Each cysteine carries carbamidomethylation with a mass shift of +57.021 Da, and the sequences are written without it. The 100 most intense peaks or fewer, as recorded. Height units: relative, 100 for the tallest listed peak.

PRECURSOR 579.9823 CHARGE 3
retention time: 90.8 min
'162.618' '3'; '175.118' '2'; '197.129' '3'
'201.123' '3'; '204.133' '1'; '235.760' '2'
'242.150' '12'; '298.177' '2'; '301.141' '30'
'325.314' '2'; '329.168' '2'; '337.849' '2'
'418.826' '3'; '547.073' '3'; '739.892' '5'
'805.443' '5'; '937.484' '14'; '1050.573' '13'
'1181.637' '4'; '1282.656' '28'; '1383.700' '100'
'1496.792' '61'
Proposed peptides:
1. GAILTTMLATRNFSGGK [90%]
Calculated mass: 1736.9243 Da | Precursor error: +0.4 ppm | Intensity explained: 80% | Backbone bonds with an ion: 7 of 16 | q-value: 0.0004 | Measured neutral mass: 1736.925 Da
Ions assigned:
  1383.700 y13
  1496.792 y14
  1282.656 y12
  937.484 y9
  1050.573 y10
  242.150 b3
  805.443 y15++
  739.892 y14-H2O++
  204.133 y2

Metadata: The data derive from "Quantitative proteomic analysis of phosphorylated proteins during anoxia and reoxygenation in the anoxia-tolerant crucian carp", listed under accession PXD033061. The sample analysed here came from Carassius carassius. Conditions of this sample: material: brain; extract: phosphopeptides (TiO2 enrichment). Digest: trypsin. Acquisition instrument: Q Exactive.